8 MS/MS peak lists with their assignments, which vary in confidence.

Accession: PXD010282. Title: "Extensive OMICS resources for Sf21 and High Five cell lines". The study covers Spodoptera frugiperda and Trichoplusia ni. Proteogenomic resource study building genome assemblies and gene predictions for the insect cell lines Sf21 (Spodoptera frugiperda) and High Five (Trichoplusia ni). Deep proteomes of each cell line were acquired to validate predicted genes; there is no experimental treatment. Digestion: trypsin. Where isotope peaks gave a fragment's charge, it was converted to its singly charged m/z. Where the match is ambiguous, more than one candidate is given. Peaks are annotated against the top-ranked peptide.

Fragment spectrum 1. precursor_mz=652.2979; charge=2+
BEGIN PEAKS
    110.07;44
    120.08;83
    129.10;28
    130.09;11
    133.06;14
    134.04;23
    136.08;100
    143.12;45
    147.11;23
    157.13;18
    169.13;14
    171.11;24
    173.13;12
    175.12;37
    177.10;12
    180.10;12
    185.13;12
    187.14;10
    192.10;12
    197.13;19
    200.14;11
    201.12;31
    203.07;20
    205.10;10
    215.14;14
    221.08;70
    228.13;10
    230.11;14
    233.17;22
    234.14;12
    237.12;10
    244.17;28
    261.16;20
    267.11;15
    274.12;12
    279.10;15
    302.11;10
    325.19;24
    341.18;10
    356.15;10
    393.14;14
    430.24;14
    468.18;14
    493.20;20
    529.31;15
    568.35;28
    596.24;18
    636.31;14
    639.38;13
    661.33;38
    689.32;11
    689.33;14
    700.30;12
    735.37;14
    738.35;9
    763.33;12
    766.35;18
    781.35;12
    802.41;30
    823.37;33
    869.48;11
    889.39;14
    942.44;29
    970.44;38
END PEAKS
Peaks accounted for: no ion series assigned
Best candidate: not identified

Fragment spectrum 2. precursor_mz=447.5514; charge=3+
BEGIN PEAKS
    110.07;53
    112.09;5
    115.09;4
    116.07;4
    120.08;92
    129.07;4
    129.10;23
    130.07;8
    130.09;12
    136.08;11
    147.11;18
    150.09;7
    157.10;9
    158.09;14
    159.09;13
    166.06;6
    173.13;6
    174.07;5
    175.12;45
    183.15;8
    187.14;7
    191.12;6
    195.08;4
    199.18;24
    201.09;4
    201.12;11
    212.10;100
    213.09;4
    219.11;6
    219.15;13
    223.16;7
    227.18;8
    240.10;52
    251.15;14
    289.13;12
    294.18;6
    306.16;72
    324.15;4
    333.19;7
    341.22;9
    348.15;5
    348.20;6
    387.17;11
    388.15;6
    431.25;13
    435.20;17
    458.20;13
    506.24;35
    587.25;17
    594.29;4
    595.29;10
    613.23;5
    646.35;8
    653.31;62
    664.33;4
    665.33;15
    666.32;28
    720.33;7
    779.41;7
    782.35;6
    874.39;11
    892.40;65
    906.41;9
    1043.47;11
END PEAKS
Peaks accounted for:
Imm-H 110.07
Imm-F 120.08
y1-H2O 129.10
y1-NH3 130.09
y1 147.11
a2 157.10
Imm-W 159.09
y2 294.18
y6 720.33
b8-H2O 892.40
y7 906.41
y8 1043.47
Best candidate: SPIHWSSDHFK
P(correct): 75%

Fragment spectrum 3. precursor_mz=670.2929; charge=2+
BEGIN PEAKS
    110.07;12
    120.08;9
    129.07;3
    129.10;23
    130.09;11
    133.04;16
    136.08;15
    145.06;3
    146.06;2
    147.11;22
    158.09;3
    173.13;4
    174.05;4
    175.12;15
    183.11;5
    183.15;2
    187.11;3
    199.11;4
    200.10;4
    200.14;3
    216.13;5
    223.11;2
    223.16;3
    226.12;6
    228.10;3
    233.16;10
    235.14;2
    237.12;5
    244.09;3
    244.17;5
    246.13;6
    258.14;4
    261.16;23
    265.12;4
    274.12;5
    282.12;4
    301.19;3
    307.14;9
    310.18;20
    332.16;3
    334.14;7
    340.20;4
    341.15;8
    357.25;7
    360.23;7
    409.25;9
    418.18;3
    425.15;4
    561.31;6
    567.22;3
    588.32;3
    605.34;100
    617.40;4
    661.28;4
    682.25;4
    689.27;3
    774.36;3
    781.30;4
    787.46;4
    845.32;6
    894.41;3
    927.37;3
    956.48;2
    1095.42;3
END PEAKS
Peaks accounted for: no ion series assigned
Best candidate: no confident match

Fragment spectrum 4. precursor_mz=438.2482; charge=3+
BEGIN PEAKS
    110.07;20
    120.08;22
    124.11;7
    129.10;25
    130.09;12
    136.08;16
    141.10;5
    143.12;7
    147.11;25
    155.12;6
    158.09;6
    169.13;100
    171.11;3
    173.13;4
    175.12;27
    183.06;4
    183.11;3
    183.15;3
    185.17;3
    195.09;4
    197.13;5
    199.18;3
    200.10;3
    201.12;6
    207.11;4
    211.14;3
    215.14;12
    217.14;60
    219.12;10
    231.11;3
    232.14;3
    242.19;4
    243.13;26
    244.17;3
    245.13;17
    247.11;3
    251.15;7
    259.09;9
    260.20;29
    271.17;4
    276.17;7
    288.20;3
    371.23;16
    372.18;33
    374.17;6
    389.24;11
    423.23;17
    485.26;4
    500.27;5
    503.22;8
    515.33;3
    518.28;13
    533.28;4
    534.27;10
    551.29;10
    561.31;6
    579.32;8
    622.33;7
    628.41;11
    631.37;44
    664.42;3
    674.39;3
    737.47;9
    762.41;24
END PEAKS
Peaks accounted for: no ion series assigned
Best candidate: no peptide assigned

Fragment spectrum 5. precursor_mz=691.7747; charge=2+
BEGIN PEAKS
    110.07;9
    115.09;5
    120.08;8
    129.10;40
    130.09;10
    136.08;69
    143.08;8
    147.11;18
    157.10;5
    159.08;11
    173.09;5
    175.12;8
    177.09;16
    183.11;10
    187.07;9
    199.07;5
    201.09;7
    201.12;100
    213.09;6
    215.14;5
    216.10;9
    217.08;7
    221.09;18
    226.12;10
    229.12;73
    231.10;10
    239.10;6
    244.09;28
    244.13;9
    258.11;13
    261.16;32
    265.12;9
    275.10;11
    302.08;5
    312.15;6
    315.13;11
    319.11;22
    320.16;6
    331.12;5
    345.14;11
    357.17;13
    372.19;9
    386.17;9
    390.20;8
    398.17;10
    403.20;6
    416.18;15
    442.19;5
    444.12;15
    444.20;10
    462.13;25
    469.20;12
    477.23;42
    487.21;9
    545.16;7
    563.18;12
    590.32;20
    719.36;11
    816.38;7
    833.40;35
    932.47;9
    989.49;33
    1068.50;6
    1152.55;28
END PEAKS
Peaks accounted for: no ion series assigned
Best candidate: unassigned

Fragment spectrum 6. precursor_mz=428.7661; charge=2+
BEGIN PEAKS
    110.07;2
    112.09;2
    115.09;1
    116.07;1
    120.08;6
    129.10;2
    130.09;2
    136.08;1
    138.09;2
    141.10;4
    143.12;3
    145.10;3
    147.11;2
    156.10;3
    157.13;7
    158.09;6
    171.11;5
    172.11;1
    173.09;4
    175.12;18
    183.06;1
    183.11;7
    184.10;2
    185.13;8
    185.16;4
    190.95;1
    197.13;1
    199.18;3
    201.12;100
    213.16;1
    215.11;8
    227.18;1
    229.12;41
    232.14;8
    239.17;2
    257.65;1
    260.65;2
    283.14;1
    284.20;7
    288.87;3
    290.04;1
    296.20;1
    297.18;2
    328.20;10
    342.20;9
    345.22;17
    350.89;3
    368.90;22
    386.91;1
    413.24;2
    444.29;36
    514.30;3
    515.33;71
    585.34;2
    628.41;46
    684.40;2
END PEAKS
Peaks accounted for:
Imm-R-NH3 112.09
internal-AV-CO 143.12
internal-LA-CO 157.13
y1-NH3 158.09
internal-AV 171.11
y1 175.12
internal-LA 185.13
internal-VI-CO 185.16
internal-LL-CO 199.18
a2 201.12
internal-VI 213.16
y2-NH3 215.11
internal-LL 227.18
b2 229.12
y2 232.14
internal-LAV 284.20
y3-NH3 328.20
b3 342.20
y3 345.22
b4 413.24
y4 444.29
y5 515.33
y6 628.41
Best candidate: DLLAVIGR
P(correct): 95%
Mods: none
Molecular formula: C38H69N11O11

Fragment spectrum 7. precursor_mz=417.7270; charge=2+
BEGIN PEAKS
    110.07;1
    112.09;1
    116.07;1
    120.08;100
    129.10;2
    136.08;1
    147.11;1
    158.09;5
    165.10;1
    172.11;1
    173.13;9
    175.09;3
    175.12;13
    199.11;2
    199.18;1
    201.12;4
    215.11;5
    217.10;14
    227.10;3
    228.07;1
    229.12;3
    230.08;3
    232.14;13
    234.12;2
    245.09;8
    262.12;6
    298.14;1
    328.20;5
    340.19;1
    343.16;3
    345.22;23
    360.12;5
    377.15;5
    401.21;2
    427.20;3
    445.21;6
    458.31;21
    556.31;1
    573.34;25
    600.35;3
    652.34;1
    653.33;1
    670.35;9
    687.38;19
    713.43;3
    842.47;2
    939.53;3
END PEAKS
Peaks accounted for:
Imm-R-NH3 112.09
Imm-F 120.08
y1-NH3 158.09
y1 175.12
internal-DI-CO 201.12
y2-NH3 215.11
internal-DI 229.12
internal-ND 230.08
y2 232.14
a2 234.12
b2-NH3 245.09
b2 262.12
y3-NH3 328.20
internal-NDI 343.16
y3 345.22
b3-NH3 360.12
b3 377.15
y4 458.31
y5-NH3 556.31
y5 573.34
y6-NH3 670.35
y6 687.38
Best candidate: FNDILGR
P(correct): 45%
Other candidates: FNDLLGR 45%

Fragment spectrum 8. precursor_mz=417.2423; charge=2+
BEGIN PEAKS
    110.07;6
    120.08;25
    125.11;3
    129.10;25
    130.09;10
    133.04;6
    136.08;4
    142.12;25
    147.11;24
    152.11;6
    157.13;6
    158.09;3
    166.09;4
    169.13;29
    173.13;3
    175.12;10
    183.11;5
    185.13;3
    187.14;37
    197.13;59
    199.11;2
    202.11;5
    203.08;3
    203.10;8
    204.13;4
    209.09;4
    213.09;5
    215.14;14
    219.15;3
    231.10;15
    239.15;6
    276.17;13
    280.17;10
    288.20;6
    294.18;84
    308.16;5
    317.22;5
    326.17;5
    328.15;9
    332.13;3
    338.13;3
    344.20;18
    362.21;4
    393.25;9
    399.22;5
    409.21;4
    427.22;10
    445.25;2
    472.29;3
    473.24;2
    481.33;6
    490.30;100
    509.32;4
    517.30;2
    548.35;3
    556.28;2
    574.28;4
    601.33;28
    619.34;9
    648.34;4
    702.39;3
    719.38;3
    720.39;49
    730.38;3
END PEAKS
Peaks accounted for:
Imm-F 120.08
y1-H2O 129.10
y1-NH3 130.09
y1 147.11
a2 187.14
b2-H2O 197.13
internal-TE-CO 203.10
internal-TE-H2O 213.09
b2 215.14
internal-TE 231.10
y2-H2O 276.17
y2 294.18
b3-H2O 326.17
internal-TEP 328.15
internal-PVF 344.20
y3 393.25
internal-TEPV 427.22
y4-H2O 472.29
internal-EPVF 473.24
y4 490.30
y5-H2O 601.33
y5 619.34
y6-H2O 702.39
y6 720.39
Best candidate: ITEPVFK
P(correct): 98%
Mods: none
Molecular formula: C40H64N8O11